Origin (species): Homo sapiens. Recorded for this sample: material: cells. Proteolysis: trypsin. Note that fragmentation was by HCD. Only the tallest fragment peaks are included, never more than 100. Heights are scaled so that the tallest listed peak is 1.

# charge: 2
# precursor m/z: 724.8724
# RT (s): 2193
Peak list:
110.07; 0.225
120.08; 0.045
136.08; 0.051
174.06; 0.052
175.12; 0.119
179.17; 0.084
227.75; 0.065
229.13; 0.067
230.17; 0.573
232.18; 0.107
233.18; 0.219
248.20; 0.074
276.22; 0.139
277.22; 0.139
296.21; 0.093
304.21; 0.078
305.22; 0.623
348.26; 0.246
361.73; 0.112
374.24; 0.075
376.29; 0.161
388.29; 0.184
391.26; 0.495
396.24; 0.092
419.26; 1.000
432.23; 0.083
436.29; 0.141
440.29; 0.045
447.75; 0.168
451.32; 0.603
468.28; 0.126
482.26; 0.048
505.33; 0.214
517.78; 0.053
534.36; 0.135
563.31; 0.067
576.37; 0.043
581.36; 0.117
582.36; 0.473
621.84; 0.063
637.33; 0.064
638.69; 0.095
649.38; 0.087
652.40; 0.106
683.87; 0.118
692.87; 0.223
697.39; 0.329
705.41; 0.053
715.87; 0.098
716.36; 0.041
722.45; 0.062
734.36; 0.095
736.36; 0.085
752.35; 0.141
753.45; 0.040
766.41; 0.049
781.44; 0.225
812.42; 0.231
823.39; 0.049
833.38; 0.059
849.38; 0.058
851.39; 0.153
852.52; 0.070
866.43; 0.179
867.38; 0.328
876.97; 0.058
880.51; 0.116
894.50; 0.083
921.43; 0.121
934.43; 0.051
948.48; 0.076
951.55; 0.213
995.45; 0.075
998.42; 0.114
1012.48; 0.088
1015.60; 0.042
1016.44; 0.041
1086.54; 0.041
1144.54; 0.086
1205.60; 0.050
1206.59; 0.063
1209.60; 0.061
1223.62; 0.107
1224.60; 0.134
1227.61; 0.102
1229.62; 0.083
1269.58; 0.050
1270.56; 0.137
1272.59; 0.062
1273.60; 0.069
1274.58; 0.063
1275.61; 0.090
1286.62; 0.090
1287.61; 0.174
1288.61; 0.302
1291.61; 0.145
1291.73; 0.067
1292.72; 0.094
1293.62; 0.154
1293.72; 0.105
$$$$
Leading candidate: [TMTpro]-NMSDDMK[TMTpro] 0.95
PTMs: a TMTpro tag on the N-terminus and a TMTpro tag on K7
Formula: C47[13C]14H103N11[15N]4O20S2
Precursor error: +0.4 ppm
Bond coverage: 5 of 6
Precursor neutral mass: 1447.730 Da
Termini: one end was not made by the enzyme
Peak labels: y1 at 451.32, y2 at 582.36, y3 at 697.39, y4 at 812.42, b1 at 419.26, b3 at 637.33, b4 at 752.35, b5 at 867.38, b6 at 998.42, y6-H2O at 1012.48, b4-H2O at 734.36, b5-H2O at 849.38, a1 at 391.26, prec-H2O++ at 715.87, prec-NH3++ at 716.36, intact tag at 305.22